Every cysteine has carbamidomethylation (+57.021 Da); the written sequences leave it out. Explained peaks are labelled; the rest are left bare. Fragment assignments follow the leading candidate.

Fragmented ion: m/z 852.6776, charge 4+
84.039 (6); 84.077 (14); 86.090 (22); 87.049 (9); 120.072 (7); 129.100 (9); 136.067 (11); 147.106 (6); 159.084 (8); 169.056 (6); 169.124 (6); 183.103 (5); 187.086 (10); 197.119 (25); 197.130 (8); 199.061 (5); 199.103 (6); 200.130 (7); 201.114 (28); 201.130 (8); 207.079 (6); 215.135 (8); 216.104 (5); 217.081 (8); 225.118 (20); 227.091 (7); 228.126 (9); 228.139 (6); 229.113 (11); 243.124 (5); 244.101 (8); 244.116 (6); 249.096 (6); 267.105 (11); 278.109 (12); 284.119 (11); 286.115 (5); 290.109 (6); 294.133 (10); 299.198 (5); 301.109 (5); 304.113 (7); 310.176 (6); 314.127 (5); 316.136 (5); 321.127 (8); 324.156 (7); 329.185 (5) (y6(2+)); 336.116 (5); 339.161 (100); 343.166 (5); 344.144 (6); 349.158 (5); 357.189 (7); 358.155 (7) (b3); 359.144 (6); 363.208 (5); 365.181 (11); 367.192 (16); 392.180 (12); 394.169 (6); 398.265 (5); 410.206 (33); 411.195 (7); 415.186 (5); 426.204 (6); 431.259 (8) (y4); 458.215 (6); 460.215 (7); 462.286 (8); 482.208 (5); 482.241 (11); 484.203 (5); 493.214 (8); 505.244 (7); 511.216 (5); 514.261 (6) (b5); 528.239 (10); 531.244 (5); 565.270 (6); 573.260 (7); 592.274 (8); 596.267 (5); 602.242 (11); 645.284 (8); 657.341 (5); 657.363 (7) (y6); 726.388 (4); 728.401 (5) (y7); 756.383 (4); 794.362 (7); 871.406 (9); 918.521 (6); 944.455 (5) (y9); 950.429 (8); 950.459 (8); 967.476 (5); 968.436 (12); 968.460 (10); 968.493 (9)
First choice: DIEVGWIVDEANDVITVHESEIESAPEGVQK (60%); else something else (40%)
Measured neutral mass: 3406.681 Da

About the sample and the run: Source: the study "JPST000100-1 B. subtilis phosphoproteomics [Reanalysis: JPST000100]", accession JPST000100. Species sampled: Bacillus subtilis. The sample: extract: phosphopeptide enrichment. Enzyme: trypsin. These spectra were measured on TripleTOF 5600.